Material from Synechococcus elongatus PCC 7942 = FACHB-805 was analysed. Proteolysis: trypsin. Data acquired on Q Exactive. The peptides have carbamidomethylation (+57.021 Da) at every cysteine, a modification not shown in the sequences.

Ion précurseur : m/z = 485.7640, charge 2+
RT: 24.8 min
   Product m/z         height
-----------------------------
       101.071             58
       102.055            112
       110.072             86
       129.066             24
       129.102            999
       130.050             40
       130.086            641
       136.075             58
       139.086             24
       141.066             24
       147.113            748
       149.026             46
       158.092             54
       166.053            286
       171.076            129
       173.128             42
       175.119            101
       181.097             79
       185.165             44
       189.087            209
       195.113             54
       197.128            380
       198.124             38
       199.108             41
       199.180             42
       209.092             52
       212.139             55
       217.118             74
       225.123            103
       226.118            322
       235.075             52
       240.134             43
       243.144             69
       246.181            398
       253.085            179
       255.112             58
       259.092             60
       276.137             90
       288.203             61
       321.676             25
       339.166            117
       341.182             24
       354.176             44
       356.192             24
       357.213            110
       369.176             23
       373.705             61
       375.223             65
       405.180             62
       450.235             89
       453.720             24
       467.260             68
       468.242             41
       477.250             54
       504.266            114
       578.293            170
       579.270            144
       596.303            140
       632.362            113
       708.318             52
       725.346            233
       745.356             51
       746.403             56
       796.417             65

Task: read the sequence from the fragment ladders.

With m/z 485.7640 and charge 2+, the precursor has a neutral mass of 969.513 Da.

y series, reading in from the C-terminus, initial value water plus a proton (19.018):
y1 147.113: +128.095 = K
y2 246.181: +99.068 = V
y3 375.223: +129.042 = E
y4 504.266: +129.043 = E
y5 632.362: +128.096 = K
y6 746.403: +114.041 = N
From the final y ion to the whole peptide (MH+): 224.12 = an unread stretch

b series read N-terminus first; origin at a proton (1.007):
b? 225.123: +224.116 = an unread stretch
b? 339.166: +114.043 = N
b? 467.260: +128.094 = K
b? 596.303: +129.043 = E
b? 725.346: +129.043 = E
Between the last b ion and the whole peptide (MH+ - H2O): 227.16 = possibly K + V

These steps get as far as [gap 224.116]NKEEVK, leaving the gaps open.

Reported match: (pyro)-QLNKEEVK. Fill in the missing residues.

224.116: (pyro)-QL, 224.116 by calculation
Calculated mass 969.513 Da; observed 969.513 Da.

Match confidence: confident
Ions assigned:
101.07 Q immonium
102.06 E immonium
129.10 y1-H2O
130.09 y1-NH3
147.11 y1
197.13 a2
225.12 b2
243.14 internal NK
246.18 y2
259.09 internal EE
339.17 b3
357.21 y3-H2O
373.71 y6²⁺
375.22 y3
450.24 b4-NH3
467.26 b4
477.25 prec-NH3²⁺
504.27 y4
578.29 b5-H2O
596.30 b5
632.36 y5
708.32 b6-NH3
725.35 b6
746.40 y6